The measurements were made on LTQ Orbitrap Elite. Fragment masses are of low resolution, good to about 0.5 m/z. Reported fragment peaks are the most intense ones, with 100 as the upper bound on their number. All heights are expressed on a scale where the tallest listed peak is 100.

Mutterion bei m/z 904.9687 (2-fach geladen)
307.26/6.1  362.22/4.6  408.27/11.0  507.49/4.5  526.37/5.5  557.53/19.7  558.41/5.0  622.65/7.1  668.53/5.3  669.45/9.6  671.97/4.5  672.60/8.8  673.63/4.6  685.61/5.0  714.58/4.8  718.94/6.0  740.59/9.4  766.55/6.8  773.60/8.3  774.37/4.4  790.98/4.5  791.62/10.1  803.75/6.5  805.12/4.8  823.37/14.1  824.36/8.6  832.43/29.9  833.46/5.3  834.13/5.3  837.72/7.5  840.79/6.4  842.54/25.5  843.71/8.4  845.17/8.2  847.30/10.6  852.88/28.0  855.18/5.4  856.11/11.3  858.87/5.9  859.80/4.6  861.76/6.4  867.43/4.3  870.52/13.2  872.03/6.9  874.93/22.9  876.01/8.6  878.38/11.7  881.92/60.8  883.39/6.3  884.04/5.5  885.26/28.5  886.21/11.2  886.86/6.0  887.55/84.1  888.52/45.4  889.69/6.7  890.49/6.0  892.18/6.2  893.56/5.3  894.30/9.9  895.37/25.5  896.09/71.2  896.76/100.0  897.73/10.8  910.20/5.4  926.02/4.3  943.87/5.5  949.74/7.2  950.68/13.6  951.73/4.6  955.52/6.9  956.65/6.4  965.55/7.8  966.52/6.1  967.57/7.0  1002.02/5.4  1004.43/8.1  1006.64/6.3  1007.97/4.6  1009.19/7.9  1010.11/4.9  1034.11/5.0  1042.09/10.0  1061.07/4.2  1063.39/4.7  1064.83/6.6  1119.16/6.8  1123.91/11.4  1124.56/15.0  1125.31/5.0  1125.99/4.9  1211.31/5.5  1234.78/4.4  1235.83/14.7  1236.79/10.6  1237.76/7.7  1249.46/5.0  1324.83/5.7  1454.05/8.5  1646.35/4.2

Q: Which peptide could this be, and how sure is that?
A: QVKESNPALGIDC(+57.02)LHK
Est. probability: 99%

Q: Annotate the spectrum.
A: 896.09: precursor-H2O++ | 842.54: y7 | 557.53: y4 | 1235.83: b12-NH3 | 950.68: b9-NH3 | 1123.91: y10 | 1236.79: b12-NH3 isotope | 791.62: y14++ | 669.45: b6-NH3 | 672.60: y5 | 1454.05: y13 | 843.71: y7 isotope | 837.72: b8-NH3 | 949.74: b9-H2O | 967.57: b9 | 766.55: b7-NH3 | 1006.64: b10-H2O | 1324.83: y12 | 668.53: b6-H2O | 558.41: y4 isotope | 951.73: b9-NH3 isotope | 673.63: y5 isotope | 1234.78: b12-H2O

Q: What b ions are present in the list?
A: b9.

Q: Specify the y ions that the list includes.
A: y4, y5, y7, y10, y12, y13 and y14.

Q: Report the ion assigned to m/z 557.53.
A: The ion at m/z 557.53 is y4, corresponding to the last 4 residues (CLHK), charge 1+.